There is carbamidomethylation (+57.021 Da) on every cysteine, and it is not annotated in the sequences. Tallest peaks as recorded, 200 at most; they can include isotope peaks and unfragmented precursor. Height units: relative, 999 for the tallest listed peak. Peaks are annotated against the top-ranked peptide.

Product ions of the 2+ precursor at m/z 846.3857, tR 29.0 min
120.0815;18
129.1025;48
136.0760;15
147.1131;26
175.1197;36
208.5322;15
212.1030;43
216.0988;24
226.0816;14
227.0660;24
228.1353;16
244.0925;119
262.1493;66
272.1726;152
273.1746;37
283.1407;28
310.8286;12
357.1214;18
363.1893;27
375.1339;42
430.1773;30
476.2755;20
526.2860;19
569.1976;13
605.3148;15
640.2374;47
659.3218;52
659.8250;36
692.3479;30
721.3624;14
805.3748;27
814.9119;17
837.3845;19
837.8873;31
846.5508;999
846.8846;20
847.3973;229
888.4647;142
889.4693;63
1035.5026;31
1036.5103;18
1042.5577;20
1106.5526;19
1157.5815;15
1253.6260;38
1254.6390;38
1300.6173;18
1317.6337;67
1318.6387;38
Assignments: y1+ at 147.1131, y3+ at 363.1893, y4+ at 476.2755, y5+ at 605.3148, y6+ at 692.3479, y8+ at 888.4647, y9+ at 1035.5026, y10+ at 1106.5526, y12+ at 1317.6337, y12++ at 659.3218, b2+ at 244.0925, b3+ at 375.1339, y1-H2O+ at 129.1025, y12-NH3+ at 1300.6173, b2-H2O+ at 226.0816, b2-NH3+ at 227.0660, b3-H2O+ at 357.1214, b5-NH3+ at 569.1976, b6-NH3+ at 640.2374, a2+ at 216.0988, precursor-H2O++ at 837.3845, PN internal at 212.1030, PNA internal at 283.1407, PNAM[Oxidation] internal at 430.1773, PVSEL internal at 526.2860, y12++ isotope at 659.8250, precursor-H2O++ isotope at 837.8873, y8+ isotope at 889.4693, y9+ isotope at 1036.5103, y12+ isotope at 1318.6387
Candidate: QDMPNAM[Oxidation]PVSELTDK
ID confidence: firm, 99%
Could also be: n/a
PTMs: oxidation on M7 | Mass error: +1.6 ppm | Intensity explained: 39% | Protein match: ADP-ribosylation factor 5 (ARF5, P84085) | Position in protein: 128-142 | Organism: Homo sapiens

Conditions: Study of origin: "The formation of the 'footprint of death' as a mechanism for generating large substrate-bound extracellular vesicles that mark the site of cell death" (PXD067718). The sample was prepared from Homo sapiens. Protease: trypsin. Fragmentation was carried out by HCD, with Orbitrap Eclipse as the instrument.